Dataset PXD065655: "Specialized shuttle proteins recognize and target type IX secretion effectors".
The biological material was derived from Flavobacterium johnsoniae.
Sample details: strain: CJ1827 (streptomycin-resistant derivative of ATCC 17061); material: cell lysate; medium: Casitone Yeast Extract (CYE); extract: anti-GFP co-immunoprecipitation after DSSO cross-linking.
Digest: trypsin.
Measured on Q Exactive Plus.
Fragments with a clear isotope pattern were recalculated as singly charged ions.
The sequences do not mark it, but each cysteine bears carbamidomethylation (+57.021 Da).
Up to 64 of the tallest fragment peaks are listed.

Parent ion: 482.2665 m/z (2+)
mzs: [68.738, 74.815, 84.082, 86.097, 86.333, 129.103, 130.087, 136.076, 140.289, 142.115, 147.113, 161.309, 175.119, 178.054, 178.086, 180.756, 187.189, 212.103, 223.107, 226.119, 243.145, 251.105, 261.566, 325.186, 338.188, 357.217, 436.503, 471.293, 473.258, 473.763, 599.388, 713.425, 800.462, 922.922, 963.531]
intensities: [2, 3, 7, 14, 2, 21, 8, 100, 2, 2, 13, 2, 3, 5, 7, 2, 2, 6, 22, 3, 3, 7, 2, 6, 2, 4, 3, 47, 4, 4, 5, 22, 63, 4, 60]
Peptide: YSNKPNLK, 99%
Modifications: none | Molecular formula: C43H70N12O13 | Monoisotopic mass: 962.5185 Da | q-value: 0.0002 | Source protein: Beta-glucosidase (SAMN05444388_104193, A0A1M5MJ24) | Location: 387-394 | Neutral mass: 962.518 Da | Order not shown by the fragments: P5-L7
Interpreted peaks:
K-NH3 immonium: 84.082
L/I immonium: 86.097
y1-H2O: 129.103
y1-NH3: 130.087
Y immonium: 136.076
y1: 147.113
internal PN: 212.103
a2: 223.107
internal NK: 243.145
b2: 251.105
internal PNL: 325.186
y6++: 357.217
y4: 471.293
p-H2O++: 473.258
p-H2O++ isotope: 473.763
y5: 599.388
y6: 713.425
y7: 800.462
p: 963.531